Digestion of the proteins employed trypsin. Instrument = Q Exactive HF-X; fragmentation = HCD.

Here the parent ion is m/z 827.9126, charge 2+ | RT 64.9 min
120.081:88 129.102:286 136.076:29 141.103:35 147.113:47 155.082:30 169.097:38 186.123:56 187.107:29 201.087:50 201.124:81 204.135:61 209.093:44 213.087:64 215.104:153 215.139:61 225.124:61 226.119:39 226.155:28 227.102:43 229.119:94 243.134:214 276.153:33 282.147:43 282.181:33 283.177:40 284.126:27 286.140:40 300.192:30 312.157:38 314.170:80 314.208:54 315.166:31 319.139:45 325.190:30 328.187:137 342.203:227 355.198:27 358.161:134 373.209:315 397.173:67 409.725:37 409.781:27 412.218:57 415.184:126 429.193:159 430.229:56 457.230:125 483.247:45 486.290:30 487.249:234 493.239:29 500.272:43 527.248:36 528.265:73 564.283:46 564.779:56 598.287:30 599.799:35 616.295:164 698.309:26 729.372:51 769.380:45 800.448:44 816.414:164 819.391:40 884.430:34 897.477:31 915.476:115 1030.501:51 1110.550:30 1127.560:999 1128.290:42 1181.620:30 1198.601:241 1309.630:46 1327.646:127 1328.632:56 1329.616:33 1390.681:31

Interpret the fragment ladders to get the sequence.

The neutral mass is 1653.811 Da for the 2+ precursor at m/z 827.9126.

y ladder, read from the C-terminal end, beginning with water plus a proton (19.018):
y1 147.113: +128.095 = K
y2 204.135: +57.022 = G
y4 430.229: +226.094 = a gap consistent with E + P
y5 487.249: +57.020 = G
y6 616.295: +129.046 = E
y7 729.372: +113.077 = L/I
y8 816.414: +87.042 = S
y9 915.476: +99.062 = V
y10 1030.501: +115.025 = D
y11 1127.560: +97.059 = P
y12 1198.601: +71.041 = A
y13 1327.646: +129.045 = E
From the last y ion up to MH+: 327.17 = a stretch that the mass alone does not identify

From a start of one proton (1.007), the b ions read from the N-terminal end:
b2 215.104: +214.097 = a gap consistent with D + V
b3 328.187: +113.083 = L/I
b4 457.230: +129.043 = E
b5 528.265: +71.035 = A

From these steps alone: {214.097}LEAPDVSLEG{226.094}GK. L is written for L/I.

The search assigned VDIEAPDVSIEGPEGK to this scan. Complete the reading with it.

214.097 = VD (calculated 214.095)
226.094 = PE (calculated 226.095)
Peptide mass: 1653.810 Da (calculated).

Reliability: 99%
Interpreted peaks:
1127.560  y11
129.102  y1-H2O
1198.601  y12
487.249  y5
243.134  internal IE
616.295  y6
816.414  y8
215.104  b2
328.187  b3
358.161  internal DIE
1327.646  y13
457.230  b4
915.476  y9
229.119  internal DI
201.124  internal SI
314.170  internal IEA
528.265  b5
213.087  internal PD
204.135  y2
215.139  internal IE-CO
225.124  internal IE-H2O
412.218  y4-H2O
430.229  y4
186.123  y2-H2O
729.372  y7
1030.501  y10
201.087  internal EA
147.113  y1
564.283  y11²⁺
1309.630  y13-H2O
769.380  y15-H2O²⁺
209.093  internal PE-H2O
227.102  internal PE
500.272  a5
819.391  precursor-NH3²⁺
169.097  internal AP
312.157  internal PDV
141.103  internal AP-CO
599.799  y12²⁺
315.166  y3-H2O
897.477  y9-H2O
155.082  internal GP
1110.550  y11-NH3
300.192  a3
598.287  y6-H2O
187.107  a2
284.126  internal APD